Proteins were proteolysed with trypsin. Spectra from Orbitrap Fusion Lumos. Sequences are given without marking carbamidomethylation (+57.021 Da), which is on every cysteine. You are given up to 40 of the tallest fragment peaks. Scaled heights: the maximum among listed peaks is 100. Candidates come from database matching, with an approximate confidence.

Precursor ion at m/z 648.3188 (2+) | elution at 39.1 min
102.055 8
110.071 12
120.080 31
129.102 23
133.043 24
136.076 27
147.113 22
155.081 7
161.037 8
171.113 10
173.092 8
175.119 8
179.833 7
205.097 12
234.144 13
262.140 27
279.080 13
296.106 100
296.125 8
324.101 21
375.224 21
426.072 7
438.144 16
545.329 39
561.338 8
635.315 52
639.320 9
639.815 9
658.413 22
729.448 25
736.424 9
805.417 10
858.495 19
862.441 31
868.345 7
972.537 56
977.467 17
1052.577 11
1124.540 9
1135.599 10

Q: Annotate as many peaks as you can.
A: y1 = 147.113; y2 = 262.140; y3 = 375.224; y5 = 545.329; y6 = 658.413; y7 = 729.448; y8 = 858.495; y9 = 972.537; y10 = 1135.599; b2 = 324.101; b3 = 438.144; y1-H2O = 129.102; a1 = 133.043; a2 = 296.106; LG internal = 171.113; immonium E = 102.055; immonium Y = 136.076

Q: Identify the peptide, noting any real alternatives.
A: CYNEALGLLDK
How sure: confident, 99%
Other possibilities: none found

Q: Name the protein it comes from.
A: Uncharacterized protein (CTI18_05455, A0A2G8IBA3), residues 381 to 391 (not unique: other genes encoding it, 12).